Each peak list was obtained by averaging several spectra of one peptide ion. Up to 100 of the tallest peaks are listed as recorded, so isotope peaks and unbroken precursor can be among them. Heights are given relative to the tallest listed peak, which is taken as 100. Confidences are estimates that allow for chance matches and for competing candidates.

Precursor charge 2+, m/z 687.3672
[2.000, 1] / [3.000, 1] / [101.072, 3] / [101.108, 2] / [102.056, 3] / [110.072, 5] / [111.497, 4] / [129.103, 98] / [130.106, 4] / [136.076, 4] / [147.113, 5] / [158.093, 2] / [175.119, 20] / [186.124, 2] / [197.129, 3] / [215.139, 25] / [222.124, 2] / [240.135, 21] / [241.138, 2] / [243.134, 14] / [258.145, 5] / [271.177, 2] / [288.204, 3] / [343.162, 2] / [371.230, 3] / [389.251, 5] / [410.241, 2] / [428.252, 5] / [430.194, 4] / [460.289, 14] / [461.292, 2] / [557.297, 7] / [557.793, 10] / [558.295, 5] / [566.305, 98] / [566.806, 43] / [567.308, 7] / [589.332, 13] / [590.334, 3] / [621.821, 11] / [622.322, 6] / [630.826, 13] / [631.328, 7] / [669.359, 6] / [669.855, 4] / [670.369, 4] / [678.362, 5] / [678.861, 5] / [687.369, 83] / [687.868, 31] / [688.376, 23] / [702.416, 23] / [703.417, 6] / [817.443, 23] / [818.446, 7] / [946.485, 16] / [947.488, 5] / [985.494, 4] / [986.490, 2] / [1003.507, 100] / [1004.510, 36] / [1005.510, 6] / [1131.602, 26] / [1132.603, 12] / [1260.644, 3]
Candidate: LEKGEDLEATIR (confidence 99%)
Molecular formula: C58H100N16O22
Monoisotopic mass: 1372.7198 Da
Share of listed intensity explained: 84%
Cleavages seen: 11 of 11
Peak identities: [(101.108, "K immonium"), (102.056, "E immonium"), (158.093, "y1-NH3"), (175.119, "y1"), (186.124, "KG internal"), (215.139, "a2"), (240.135, "EK-H2O internal"), (241.138, "EK-H2O internal+i"), (243.134, "b2"), (258.145, "EK internal"), (271.177, "y2-NH3"), (288.204, "y2"), (371.230, "b3"), (389.251, "y3"), (410.241, "b4-H2O"), (428.252, "b4"), (430.194, "KGED internal"), (460.289, "y4"), (461.292, "y4+i"), (557.297, "b5"), (557.793, "y10-NH3^2"), (558.295, "y10-NH3^2+i"), (566.305, "y10^2"), (566.806, "y10^2+i"), (567.308, "y10^2+2i"), (589.332, "y5"), (590.334, "y5+i"), (621.821, "y11-H2O^2"), (622.322, "y11-H2O^2+i"), (630.826, "y11^2"), (631.328, "y11^2+i"), (678.362, "p-H2O^2"), (678.861, "p-H2O^2+i"), (687.369, "p^2"), (687.868, "p^2+i"), (688.376, "p^2+2i"), (702.416, "y6"), (703.417, "y6+i"), (817.443, "y7"), (818.446, "y7+i"), (946.485, "y8"), (947.488, "y8+i"), (985.494, "b9"), (986.490, "b9+i"), (1003.507, "y9"), (1004.510, "y9+i"), (1005.510, "y9+2i"), (1131.602, "y10"), (1132.603, "y10+i"), (1260.644, "y11")]

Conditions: The origin of the sample is Escherichia coli. Acquired with HCD fragmentation.